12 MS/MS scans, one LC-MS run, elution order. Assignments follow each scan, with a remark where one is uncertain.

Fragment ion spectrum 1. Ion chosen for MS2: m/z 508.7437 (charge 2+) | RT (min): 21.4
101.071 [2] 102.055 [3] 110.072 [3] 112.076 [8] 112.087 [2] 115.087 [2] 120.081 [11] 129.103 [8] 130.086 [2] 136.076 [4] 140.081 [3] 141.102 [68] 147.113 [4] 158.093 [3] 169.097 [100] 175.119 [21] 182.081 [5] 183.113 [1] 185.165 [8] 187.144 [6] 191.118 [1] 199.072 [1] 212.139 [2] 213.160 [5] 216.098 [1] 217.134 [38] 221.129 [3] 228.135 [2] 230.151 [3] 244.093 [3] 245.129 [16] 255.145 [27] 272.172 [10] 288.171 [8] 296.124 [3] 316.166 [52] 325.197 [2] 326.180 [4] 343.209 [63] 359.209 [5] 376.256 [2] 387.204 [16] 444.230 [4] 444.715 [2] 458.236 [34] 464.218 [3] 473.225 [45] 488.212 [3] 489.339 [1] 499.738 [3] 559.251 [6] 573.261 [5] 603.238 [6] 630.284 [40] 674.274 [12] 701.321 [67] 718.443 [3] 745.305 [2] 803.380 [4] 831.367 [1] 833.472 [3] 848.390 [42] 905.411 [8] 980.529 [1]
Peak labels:
175.119 y1+ +R
272.172 y2+ +P
343.209 y3+ +A
458.236 y4+ +D
559.251 b5+
674.274 b6+ +D
158.093 y1-NH3+
255.145 y2-NH3+
325.197 y3-H2O+
326.180 y3-NH3+
499.738 parent-H2O++
112.087 Imm-R-NH3
Possible sequences:
1. [Carbamyl]-SLAPM[Oxidation]DAPR (probable)
Mods: carbamylation on the N-terminus and oxidation on M5
Chemical formula: C41H69N13O15S

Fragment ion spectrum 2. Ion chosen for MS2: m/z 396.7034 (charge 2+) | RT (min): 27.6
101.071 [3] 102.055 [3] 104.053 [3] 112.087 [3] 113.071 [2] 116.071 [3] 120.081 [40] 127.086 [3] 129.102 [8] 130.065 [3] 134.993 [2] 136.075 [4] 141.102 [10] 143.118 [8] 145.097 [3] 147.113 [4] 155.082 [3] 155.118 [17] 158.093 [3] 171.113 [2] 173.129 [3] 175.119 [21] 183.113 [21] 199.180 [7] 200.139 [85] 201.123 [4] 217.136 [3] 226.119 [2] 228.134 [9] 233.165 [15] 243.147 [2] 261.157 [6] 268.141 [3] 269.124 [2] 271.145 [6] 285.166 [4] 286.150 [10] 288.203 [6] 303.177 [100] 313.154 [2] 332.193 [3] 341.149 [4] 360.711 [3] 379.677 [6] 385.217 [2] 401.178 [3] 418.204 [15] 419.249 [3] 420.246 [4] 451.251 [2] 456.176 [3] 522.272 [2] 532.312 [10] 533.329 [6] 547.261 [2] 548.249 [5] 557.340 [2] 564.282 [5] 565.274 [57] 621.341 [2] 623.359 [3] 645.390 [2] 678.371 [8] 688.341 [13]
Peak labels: no ion series assigned
Possible sequences: unassigned

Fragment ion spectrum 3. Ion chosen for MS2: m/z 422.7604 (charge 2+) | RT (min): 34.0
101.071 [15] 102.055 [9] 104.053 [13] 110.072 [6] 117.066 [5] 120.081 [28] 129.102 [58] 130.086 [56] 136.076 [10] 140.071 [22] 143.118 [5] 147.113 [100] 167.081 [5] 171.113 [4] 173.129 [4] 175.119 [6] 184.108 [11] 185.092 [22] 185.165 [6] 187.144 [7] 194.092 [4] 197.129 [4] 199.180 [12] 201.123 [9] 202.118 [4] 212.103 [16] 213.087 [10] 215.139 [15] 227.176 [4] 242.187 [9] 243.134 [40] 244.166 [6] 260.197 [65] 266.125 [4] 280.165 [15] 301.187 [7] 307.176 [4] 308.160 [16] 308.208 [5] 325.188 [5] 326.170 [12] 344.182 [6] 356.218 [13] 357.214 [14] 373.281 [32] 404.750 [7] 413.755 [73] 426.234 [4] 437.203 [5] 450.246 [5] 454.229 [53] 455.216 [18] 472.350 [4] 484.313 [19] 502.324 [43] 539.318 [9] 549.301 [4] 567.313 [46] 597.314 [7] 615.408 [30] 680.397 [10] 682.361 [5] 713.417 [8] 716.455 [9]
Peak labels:
147.113 y1+ +K
260.197 y2+ +L
373.281 y3+ +I
502.324 y4+ +E
615.408 y5+ +L
308.208 y5++
716.455 y6+ +T
129.102 y1-H2O+
130.086 y1-NH3+
242.187 y2-H2O+
484.313 y4-H2O+
212.103 b2-H2O+
213.087 b2-NH3+
325.188 b3-H2O+
326.170 b3-NH3+
454.229 b4-H2O+
455.216 b4-NH3+
567.313 b5-H2O+
680.397 b6-H2O+
101.071 a1+
202.118 a2+
413.755 parent-H2O++
187.144 internal TL-CO
197.129 internal TL-H2O
199.180 internal IL-CO
215.139 internal TL
227.176 internal IL
243.134 internal LE
344.182 internal TLE
356.218 internal LEI
102.055 Imm-E
Possible sequences:
1. QTLEILK (possible)
2. QTIELLK (possible)

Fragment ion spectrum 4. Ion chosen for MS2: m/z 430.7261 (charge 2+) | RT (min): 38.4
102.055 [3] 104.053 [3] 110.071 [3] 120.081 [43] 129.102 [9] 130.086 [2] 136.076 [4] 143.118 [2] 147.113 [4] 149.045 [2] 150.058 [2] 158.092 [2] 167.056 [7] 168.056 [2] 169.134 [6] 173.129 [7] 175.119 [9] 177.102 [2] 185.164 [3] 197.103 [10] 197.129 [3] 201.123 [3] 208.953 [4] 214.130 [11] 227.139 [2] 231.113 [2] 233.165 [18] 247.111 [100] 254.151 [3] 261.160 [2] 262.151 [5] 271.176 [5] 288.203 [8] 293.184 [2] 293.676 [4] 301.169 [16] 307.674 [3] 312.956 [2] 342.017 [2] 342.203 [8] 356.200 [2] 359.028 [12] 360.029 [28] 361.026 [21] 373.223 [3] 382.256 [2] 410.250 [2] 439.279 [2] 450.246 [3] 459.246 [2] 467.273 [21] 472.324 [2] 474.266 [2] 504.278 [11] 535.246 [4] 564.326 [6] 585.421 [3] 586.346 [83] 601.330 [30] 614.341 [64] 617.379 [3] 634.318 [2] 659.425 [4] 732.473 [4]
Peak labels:
150.058 y1+ +M
247.111 y2+ +P
214.130 b2+ +GR
410.250 b4+ +PV
467.273 b5+ +G
614.341 b6+ +F
307.674 b6++
356.200 b7++ +P
197.103 b2-NH3+
450.246 b5-NH3+
382.256 a4+
439.279 a5+
586.346 a6+
169.134 internal PV-CO
197.129 internal PV
254.151 internal PVG
104.053 Imm-M
120.081 Imm-F
Possible sequences:
1. GRPVGFPM (probable)
Mods: none
Chemical formula: C39H61N11O9S
Species: Homo sapiens
Cleavage: one end was not made by the enzyme

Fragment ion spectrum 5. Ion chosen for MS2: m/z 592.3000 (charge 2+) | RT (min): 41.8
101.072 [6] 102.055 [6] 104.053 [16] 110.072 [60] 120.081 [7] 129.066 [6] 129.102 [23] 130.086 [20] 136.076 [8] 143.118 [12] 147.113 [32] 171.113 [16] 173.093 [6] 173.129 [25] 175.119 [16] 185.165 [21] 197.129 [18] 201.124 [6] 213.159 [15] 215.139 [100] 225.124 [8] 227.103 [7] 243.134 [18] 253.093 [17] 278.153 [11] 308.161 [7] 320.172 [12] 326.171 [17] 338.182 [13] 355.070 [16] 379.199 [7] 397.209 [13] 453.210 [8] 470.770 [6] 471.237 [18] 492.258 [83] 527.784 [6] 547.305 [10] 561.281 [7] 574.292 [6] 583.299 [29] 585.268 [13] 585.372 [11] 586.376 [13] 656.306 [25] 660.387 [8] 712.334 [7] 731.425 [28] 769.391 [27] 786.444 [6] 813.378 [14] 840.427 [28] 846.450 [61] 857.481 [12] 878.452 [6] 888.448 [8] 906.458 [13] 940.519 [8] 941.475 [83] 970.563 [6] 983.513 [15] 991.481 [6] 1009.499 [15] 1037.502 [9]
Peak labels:
175.119 y1+ +R
769.391 y6+
840.427 y7+ +A
941.475 y8+ +T
471.237 y8++
527.784 y9++ +L
243.134 b2+ +EL
1009.499 b9+
225.124 b2-H2O+
326.171 b3-H2O+
397.209 b4-H2O+
991.481 b9-H2O+
102.055 a1+
215.139 a2+
583.299 parent-H2O++
379.199 internal YKS
136.076 Imm-Y
Possible sequences:
1. ELTATYKSDR (confident)
Mods: none
Chemical formula: C50H82N14O19
Species: Homo sapiens
Cleavage: one end was not made by the enzyme

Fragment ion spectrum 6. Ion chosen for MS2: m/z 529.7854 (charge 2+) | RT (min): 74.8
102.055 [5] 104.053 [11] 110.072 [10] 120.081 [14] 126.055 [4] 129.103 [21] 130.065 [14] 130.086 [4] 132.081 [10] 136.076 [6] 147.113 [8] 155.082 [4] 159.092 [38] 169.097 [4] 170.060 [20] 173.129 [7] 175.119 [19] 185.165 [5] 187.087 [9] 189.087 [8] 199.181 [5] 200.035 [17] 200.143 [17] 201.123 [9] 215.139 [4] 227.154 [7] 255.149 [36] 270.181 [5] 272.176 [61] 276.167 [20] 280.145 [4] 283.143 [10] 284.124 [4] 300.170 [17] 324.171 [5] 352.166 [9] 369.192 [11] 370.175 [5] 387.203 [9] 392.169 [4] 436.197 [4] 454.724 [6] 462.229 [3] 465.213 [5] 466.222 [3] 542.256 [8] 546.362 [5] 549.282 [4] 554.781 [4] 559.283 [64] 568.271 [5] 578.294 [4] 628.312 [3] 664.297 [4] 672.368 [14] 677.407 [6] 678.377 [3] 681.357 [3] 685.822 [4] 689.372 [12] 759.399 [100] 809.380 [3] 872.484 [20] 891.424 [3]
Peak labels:
175.119 y1+ +R
276.167 y2+ +T
462.229 y4+ +GE
559.283 y5+ +P
280.145 y5++
672.368 y6+ +L
759.399 y7+ +S
872.484 y8+ +L
300.170 b2+ +WL
387.203 b3+ +S
542.256 y5-NH3+
369.192 b3-H2O+
272.176 a2+
155.082 internal PG
173.129 internal LS-CO
201.123 internal LS
284.124 internal PGE
102.055 Imm-E
159.092 Imm-W
Possible sequences:
1. WLSLPGETR (confident)
Mods: none
Chemical formula: C48H75N13O14
Species: Escherichia coli

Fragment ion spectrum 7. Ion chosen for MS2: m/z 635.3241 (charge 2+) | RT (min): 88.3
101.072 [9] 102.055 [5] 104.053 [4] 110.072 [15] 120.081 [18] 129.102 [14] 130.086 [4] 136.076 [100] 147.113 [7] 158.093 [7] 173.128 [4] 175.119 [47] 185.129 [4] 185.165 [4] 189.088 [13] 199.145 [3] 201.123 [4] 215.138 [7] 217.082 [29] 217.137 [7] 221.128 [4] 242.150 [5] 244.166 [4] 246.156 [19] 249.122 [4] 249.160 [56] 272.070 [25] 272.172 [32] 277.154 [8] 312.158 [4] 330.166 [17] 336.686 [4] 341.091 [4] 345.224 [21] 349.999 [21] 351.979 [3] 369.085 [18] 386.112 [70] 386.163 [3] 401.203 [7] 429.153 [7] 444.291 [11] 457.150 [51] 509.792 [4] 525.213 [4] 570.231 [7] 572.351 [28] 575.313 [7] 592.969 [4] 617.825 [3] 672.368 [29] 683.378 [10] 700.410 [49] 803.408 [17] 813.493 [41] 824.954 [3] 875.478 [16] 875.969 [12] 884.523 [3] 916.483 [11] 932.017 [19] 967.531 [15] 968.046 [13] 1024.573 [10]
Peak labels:
175.119 y1+ +R
246.156 y2+ +A
345.224 y3+ +V
444.291 y4+ +V
572.351 y5+ +Q
700.410 y6+ +Q
813.493 y7+ +L
884.523 y8+ +A
272.070 b2+ +C[Carbamidomethyl]Q[Ammonia-loss]
386.112 b3+ +N
457.150 b4+ +A
570.231 b5+ +L
158.093 y1-NH3+
683.378 y6-NH3+
369.085 b3-NH3+
429.153 a4+
185.129 internal AL
199.145 internal VV
242.150 internal LQ
101.072 Imm-Q
Possible sequences:
1. C[Carbamidomethyl]Q[Ammonia-loss]NALQQVVAR (possible)
2. C[Carbamidomethyl]QN[Ammonia-loss]ALQQVVAR (unlikely)

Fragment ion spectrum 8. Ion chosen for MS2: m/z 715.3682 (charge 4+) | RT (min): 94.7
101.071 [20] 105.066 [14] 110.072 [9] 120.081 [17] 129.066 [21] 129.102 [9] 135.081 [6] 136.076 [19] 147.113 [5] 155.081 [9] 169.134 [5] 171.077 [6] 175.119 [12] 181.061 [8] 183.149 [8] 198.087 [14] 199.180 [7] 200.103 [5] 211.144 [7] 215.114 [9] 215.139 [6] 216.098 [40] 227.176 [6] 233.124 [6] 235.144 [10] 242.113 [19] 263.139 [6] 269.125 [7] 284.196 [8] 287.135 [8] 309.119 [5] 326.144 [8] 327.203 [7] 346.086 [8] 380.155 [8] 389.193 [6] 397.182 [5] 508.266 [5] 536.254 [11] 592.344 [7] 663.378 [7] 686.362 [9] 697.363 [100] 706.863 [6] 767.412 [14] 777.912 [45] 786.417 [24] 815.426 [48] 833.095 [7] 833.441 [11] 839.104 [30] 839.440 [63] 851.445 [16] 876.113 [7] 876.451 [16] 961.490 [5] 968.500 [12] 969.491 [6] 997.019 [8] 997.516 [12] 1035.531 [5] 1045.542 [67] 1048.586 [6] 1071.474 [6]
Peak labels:
175.119 y1+ +R
777.912 y14++
851.445 y15++ +F
968.500 y17++ +PH
997.019 y18++ +G
1045.542 y19++ +P
697.363 y19+++
767.412 y21+++ +PL
786.417 y22+++ +G
815.426 y23+++ +S
839.104 y24+++ +A
129.066 b2+ +GA
216.098 b3+ +S
198.087 b3-H2O+
326.144 b4-H2O+
397.182 b5-H2O+
101.071 a2+
155.081 internal GP
183.149 internal PL-CO
200.103 internal QA
211.144 internal PL
242.113 internal SGP
269.125 internal ASQ-H2O
287.135 internal ASQ
389.193 internal PGPH
110.072 Imm-H
120.081 Imm-F
136.076 Imm-Y
839.440 y24+++ iso1
997.516 y18++ iso1
Possible sequences:
1. GASQASGPLPGPHFPLPGR[Methyl]GEVWGPGYR (unlikely)
2. GASQASGPLPGPHFPLPGRGE[Methyl]VWGPGYR (unlikely)

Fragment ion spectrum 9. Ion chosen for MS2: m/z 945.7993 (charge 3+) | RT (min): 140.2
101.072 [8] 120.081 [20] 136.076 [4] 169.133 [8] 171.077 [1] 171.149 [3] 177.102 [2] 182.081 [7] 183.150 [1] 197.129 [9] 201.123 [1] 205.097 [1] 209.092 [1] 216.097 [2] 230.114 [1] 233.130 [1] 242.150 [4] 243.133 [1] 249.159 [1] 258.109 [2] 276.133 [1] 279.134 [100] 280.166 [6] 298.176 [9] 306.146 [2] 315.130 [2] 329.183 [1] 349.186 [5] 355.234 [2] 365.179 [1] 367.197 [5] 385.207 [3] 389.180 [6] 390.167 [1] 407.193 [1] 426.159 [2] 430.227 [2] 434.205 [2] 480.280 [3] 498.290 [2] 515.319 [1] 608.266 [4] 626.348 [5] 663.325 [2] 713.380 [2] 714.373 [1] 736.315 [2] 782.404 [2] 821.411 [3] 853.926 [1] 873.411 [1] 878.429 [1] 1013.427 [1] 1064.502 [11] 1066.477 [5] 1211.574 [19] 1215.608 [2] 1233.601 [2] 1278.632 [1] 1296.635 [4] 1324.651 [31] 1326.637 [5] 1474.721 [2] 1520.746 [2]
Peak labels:
182.081 y1+ +Y
279.134 y2+ +P
407.193 y3+ +Q
821.411 b7+
878.429 b8+ +G
1064.502 b10+ +GE
1211.574 b11+ +F
1324.651 b12+ +I
1520.746 b14+ +PV
389.180 y3-H2O+
390.167 y3-NH3+
171.149 a2+
169.133 internal PV-CO
177.102 internal GF-CO
197.129 internal PV
201.123 internal VT
205.097 internal GF
216.097 internal QS
230.114 internal QE-CO
242.150 internal LQ
243.133 internal EL
258.109 internal QE
276.133 internal FQ
280.166 internal PVT-H2O
298.176 internal PVT
306.146 internal TGF
329.183 internal SLQ
385.207 internal PVTS
430.227 internal TSLQ
434.205 internal TGFQ
498.290 internal PVTSL
626.348 internal PVTSLQ
101.072 Imm-Q
120.081 Imm-F
136.076 Imm-Y
Possible sequences:
1. VVQELDHGGEFIPVTSLQSSTGFQPY (probable)
Mods: none
Chemical formula: C128H191N31O42
Species: Homo sapiens
Cleavage: one end was not made by the enzyme

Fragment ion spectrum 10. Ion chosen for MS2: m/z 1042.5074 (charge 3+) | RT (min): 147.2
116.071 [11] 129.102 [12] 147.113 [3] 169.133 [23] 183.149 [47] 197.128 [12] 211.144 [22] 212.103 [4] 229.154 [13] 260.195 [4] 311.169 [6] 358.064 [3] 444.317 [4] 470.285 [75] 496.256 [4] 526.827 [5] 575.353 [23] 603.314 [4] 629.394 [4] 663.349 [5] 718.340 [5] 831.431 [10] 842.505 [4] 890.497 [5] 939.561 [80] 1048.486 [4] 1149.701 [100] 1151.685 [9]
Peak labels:
147.113 y1+ +K
260.195 y2+ +L
444.317 y4+ +AI
629.394 y6+ +NA
842.505 y8+ +NV
939.561 y9+ +P
470.285 y9++
526.827 y10++ +L
1149.701 y11+ +P
575.353 y11++
603.314 b5+
718.340 b6+ +D
831.431 b7+ +L
129.102 y1-H2O+
169.133 internal PV-CO
183.149 internal PL-CO
197.128 internal PV
211.144 internal PL
212.103 internal PN
311.169 internal PNV
Possible sequences:
1. KTMLEDLGMDDEGDDDPVPLPNVNAAILK (probable)
Mods: none
Chemical formula: C133H217N33O49S2
Species: Homo sapiens
Cleavage: one end was not made by the enzyme

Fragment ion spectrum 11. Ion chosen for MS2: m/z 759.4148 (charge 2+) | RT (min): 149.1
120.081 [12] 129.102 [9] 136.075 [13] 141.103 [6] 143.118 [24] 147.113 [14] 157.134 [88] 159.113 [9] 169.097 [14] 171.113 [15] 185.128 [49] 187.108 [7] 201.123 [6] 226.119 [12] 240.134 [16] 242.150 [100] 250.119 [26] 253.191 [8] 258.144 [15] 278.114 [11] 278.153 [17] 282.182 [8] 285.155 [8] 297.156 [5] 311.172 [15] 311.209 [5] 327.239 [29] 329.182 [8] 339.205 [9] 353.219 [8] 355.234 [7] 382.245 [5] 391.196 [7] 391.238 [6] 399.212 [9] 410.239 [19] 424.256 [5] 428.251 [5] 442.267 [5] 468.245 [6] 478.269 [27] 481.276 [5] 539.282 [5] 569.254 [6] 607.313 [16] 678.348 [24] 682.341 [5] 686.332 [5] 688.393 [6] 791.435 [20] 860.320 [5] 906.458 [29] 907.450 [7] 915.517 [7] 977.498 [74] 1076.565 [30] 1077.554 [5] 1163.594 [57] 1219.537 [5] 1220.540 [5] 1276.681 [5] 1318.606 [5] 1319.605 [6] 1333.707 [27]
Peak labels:
147.113 y1+ +K
278.153 y2+ +M
391.238 y3+ +I
478.269 y4+ +S
607.313 y5+ +E
678.348 y6+ +A
791.435 y7+ +L
906.458 y8+ +D
977.498 y9+ +A
1076.565 y10+ +V
1163.594 y11+ +S
1276.681 y12+ +L
1333.707 y13+ +G
185.128 b2+ +AI
242.150 b3+ +G
355.234 b4+ +L
442.267 b5+ +S
129.102 y1-H2O+
424.256 b5-H2O+
157.134 a2+
327.239 a4+
143.118 internal IG-CO
159.113 internal SV-CO
169.097 internal SV-H2O
171.113 internal IG
187.108 internal SV
201.123 internal LS
240.134 internal GLS-H2O
258.144 internal GLS
Possible sequences:
1. AIGLSVADLAESIMK (confident)
Mods: none
Chemical formula: C66H116N16O22S
Species: Homo sapiens
Cleavage: one end was not made by the enzyme

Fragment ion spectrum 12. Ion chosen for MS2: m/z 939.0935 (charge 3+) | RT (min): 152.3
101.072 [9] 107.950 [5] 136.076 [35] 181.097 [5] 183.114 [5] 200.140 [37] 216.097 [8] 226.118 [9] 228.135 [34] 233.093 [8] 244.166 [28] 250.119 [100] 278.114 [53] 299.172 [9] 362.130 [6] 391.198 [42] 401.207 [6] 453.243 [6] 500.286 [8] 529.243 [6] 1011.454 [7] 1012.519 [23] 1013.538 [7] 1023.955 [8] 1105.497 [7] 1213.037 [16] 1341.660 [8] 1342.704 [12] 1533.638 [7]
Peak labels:
244.166 y2+ +PK
500.286 y4+ +QQ
1011.454 y8+
1533.638 y12+
1023.955 y17++
1105.497 y18++ +Y
1213.037 y20++ +SQ
278.114 b2+ +NY
391.198 b3+ +I
250.119 a2+
216.097 internal SQ
226.118 internal QP
401.207 internal SEIA
101.072 Imm-Q
136.076 Imm-Y
Possible sequences:
1. NYISQYSEIAIQ[Deamidated]MMMHMQDQQPK (likely)
2. NYISQYSEIAIQMMMHMQ[Deamidated]DQQPK (unlikely)

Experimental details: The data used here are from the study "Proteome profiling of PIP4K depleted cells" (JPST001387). The sample was sourced from Homo sapiens. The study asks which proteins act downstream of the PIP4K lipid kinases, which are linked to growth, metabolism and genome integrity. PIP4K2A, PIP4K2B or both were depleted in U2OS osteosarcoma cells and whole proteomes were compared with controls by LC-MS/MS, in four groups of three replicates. Sample conditions: strain: U2OS; material: cells. Proteins were proteolysed with trypsin. Instrument used: Q Exactive.